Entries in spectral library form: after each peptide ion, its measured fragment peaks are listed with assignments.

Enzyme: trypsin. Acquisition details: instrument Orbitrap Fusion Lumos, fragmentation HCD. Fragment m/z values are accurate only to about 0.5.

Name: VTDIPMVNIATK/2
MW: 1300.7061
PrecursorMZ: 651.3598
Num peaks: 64
173.1 6 a2
183.2 4 b2-H2O
199.2 2
200.1 13
201.1 18 b2
211.1 3
228.1 11
229.1 4
231.1 3 y2-NH3
268.3 2
298.2 20 b3-H2O
299.1 4
303.1 2
316.2 42 b3
317.1 5
319.3 2 y3
327.2 12
328.2 4
330.1 3
358.2 6
379.2 3
383.3 3
384.3 3
400.3 2
401.3 12 a4
429.3 3 b4
432.3 6 y4
437.3 15 y8++
442.2 6
462.4 3
471.3 2
493.6 3
510.1 2
527.3 3
528.2 2
529.2 2
546.4 3 y5
555.4 8
598.5 2
614.4 3
626.3 4
627.4 2
642.4 3 parent-H2O++
645.4 5 y6
648.4 8
670.3 2
710.4 2
747.4 3
776.4 5 y7
855.5 5 y8-H2O
856.5 3
861.5 14
862.5 3
873.5 100 y8
874.5 43 y8 isotope
875.4 3
974.6 12
975.6 9
986.7 5 y9
1073.7 11
1074.6 7
1101.6 11 y10
1102.7 6 y10 isotope
1202.7 4 y11
Confidence in the match: 99%

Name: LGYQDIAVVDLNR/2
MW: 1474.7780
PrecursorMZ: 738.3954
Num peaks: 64
175.1 5 y1
181.1 5
193.1 4
213.1 4
244.1 8
289.2 6 y2
292.1 9
326.2 3
334.2 6 b3
340.2 4
344.1 5
349.1 6
351.2 6
357.1 4
390.1 3
399.3 4
402.3 19 y3
403.3 4 y3 isotope
407.2 13
411.2 6
462.2 6 b4
464.2 8
500.4 4 y4-NH3
510.3 4
517.3 18 y4
518.3 5 y4 isotope
531.3 5
532.3 4
549.3 5 a5
559.3 5 b5-H2O
560.2 4
562.7 6
563.3 6
577.3 14 b5
616.4 36 y5
617.5 9 y5 isotope
644.5 3
645.4 4
662.4 5 a6
673.4 5
690.3 4 b6
715.4 40 y6
716.4 13 y6 isotope
729.6 4 parent-H2O++
763.4 7
786.5 100 y7
787.5 32 y7 isotope
834.5 7
899.6 37 y8
900.6 16 y8 isotope
905.5 9
1014.6 67 y9
1015.6 25 y9 isotope
1020.6 12
1125.7 10 y10-NH3
1126.6 6 y10-NH3 isotope
1133.6 4
1142.7 27 y10
1143.7 13 y10 isotope
1248.7 6
1305.7 3 y11
1345.7 4 y12-NH3
1362.8 8 y12
1363.7 7 y12 isotope
Confidence in the match: 99%

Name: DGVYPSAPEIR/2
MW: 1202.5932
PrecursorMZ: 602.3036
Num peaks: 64
173.0 4 b2
175.1 7 y1
185.1 2
207.2 2
227.1 3
229.1 3
235.1 4
242.2 2
244.1 7 a3
257.3 2
260.2 3
261.2 3
271.4 2
272.2 31 b3
273.1 3
274.2 24
275.2 7
288.3 6 y2
342.2 4
343.2 4
385.3 23 y7++
389.3 4
435.3 2 b4
450.0 11
456.3 2
460.3 2
466.8 13 y8++
468.1 2
470.3 2
484.5 2
485.4 4
486.4 2
497.2 2 y4-NH3
509.4 2
514.3 10 y4
515.4 2 y4 isotope
585.4 7 y5
586.5 3 y5 isotope
593.7 4
599.3 5
638.4 5
654.4 2 y6-H2O
672.4 17 y6
673.4 5 y6 isotope
730.3 2
737.4 3
743.3 3
744.3 2
751.4 3 y7-H2O
752.3 2
769.5 100 y7
770.5 37 y7 isotope
771.4 2
815.4 2
857.4 3
858.4 2
898.4 4 b9-H2O
899.5 2
928.4 6
929.4 19
930.4 11
931.4 4
932.5 20 y8
933.5 12 y8 isotope
Confidence in the match: 99%

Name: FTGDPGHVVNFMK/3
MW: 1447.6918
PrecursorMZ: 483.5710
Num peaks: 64
171.1 5
175.1 5
176.1 25
183.1 4
197.1 4
199.2 6
221.2 26 a2
249.1 10 b2
274.2 8
278.2 7
292.1 6
384.4 4
391.2 6
421.2 4 b4
433.4 7
435.5 5
437.7 15 y7++
438.4 17
439.4 4
448.4 4
455.6 4
456.4 5
465.3 6
466.3 15 y8++
467.3 6
471.6 4
475.1 6
501.4 8
506.1 5
515.0 100 y9++
515.9 19
539.3 8 y4
556.3 4
563.4 5
572.5 6 y10++
601.0 22 y11++
602.0 5
604.4 6
630.4 18
638.4 13 y5
639.4 5 y5 isotope
640.4 9
642.6 7
651.6 26 y12++
652.4 7
659.4 15
669.4 4
723.4 5
737.5 17 y6
738.5 9 y6 isotope
739.4 6
751.4 7
752.4 4
768.5 9
813.4 11
853.4 5
869.6 7
870.6 6
874.5 5 y7
882.5 4
931.5 9 y8
1024.5 5 b10
1028.6 6 y9
1029.5 4 y9 isotope
Confidence in the match: 99%

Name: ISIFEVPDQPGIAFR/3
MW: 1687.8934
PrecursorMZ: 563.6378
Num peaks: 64
155.0 4
173.1 6 a2
175.1 6 y1
183.1 4 b2-H2O
185.1 5
201.1 9 b2
213.1 13
230.2 12
233.1 3
261.1 6
277.1 18
278.2 4
296.2 8 b3-H2O
322.3 3 y2
330.8 42 y6++
341.2 23
342.2 4
348.2 5
376.2 9 y3-NH3
377.2 3 y3-NH3 isotope
385.6 6
386.3 3
390.3 8
393.3 18 y3
394.3 6 y3 isotope
459.2 14
460.2 6
461.3 4
463.3 3
477.3 14
478.3 4
489.3 5 y4-NH3
492.5 15
501.0 18 y9++
506.4 11 y4
545.2 4
546.3 9 y5-NH3
550.5 4 y10++
558.3 14
559.3 5
572.3 5 b5-H2O
576.3 10
577.3 4
589.4 3
590.3 8 b5
643.3 4 y6-NH3
644.4 5
660.5 100 y6
661.4 39 y6 isotope
662.4 9
671.4 7 b6-H2O
689.4 7 b6
690.4 3 b6 isotope
771.4 15 y7-NH3
772.4 6 y7-NH3 isotope
788.4 9 y7 or y14++
789.5 4
886.4 4 y8-NH3
903.6 7 y8
904.5 3 y8 isotope
983.5 4 y9-NH3
1000.5 20 y9
1001.5 12 y9 isotope
1002.6 3
Confidence in the match: 99%

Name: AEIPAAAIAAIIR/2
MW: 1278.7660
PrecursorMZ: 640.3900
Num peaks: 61
169.1 11
173.1 7 a2
175.2 2 y1
201.1 28 b2
202.1 2
211.2 1
240.2 11
241.1 1
282.2 1
283.2 2
286.2 1
288.2 2
298.2 1
311.2 13
312.2 2
314.2 4 b3
327.2 1
353.3 1
368.3 1
382.3 1
396.3 3
398.3 1
401.3 2 y3
411.2 1
424.4 6
425.3 1
440.3 3
472.4 7 y4
484.0 63 y10++
484.9 2
495.3 3
496.2 1
511.4 2
526.4 2
540.5 6 y11++
541.3 1
543.4 23 y5
544.4 6 y5 isotope
553.4 1
566.4 3
612.4 1
622.4 1
623.4 1
624.4 2
656.5 19 y6
657.5 6 y6 isotope
679.5 2
727.6 23 y7
728.5 8 y7 isotope
798.6 35 y8
799.5 13 y8 isotope
800.3 1
837.5 1
869.7 22 y9
870.6 10 y9 isotope
880.5 1
949.6 2
966.7 100 y10
967.7 51 y10 isotope
1079.7 3 y11
1080.7 2 y11 isotope
Confidence in the match: 99%